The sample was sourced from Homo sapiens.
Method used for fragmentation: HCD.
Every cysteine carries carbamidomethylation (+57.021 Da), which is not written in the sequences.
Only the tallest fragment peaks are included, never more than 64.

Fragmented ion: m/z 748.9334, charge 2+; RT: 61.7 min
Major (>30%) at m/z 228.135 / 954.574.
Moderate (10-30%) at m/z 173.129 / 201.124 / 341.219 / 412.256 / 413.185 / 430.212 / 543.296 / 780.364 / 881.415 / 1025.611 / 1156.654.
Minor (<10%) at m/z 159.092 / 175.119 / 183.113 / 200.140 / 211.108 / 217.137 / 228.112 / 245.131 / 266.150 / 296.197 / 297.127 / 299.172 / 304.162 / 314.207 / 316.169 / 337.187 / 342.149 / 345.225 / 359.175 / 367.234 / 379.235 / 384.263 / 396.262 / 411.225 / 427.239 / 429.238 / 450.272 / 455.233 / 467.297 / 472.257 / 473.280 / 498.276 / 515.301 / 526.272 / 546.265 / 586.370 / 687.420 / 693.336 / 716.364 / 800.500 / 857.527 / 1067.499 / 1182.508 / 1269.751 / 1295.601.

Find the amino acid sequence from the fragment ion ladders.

The precursor at m/z 748.9334, charge 2+, has a neutral mass of 1495.852 Da.

y fragments, read from the C-terminus, starting with one water and one proton (19.018):
y1 175.119: +156.101 = R
y3 345.225: +170.106 = possibly A + V, or G + L/I
y4 473.280: +128.055 = Q
y5 586.370: +113.090 = L/I
y6 687.420: +101.050 = T
y7 800.500: +113.080 = L/I
y8 857.527: +57.027 = G
y9 954.574: +97.047 = P
y10 1025.611: +71.037 = A
y11 1156.654: +131.043 = M
Between the last y ion and the whole peptide (MH+): 340.21 = a gap, not read here

b-ion ladder, read starting at the N-terminus, from a single proton (1.007):
b2 228.135: +227.128 = possibly A + R, or L/I + N, or Q + V
b3 341.219: +113.084 = L/I
b4 472.257: +131.038 = M
b5 543.296: +71.039 = A

What the steps support is (227.128 Da)LMAPGLTLQ(170.106 Da)R; they leave the rest open. I and L are not distinguished.

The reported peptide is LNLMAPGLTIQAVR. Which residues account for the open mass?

227.128: LN, 227.127 by calculation
170.106: AV, 170.106 by calculation
Whole peptide: calculated 1495.854 Da, measured 1495.852.

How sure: 99%
Annotated peaks:
175.119,y1
345.225,y3
473.280,y4
586.370,y5
687.420,y6
800.500,y7
857.527,y8
954.574,y9
1025.611,y10
1156.654,y11
228.135,b2
341.219,b3
472.257,b4
543.296,b5
211.108,b2-17
455.233,b4-17
526.272,b5-17
200.140,a2
515.301,a5
217.137,int LM-28
245.131,int LM
299.172,int QAV
316.169,int LMA
359.175,int NLM
412.256,int IQAV
430.212,int NLMA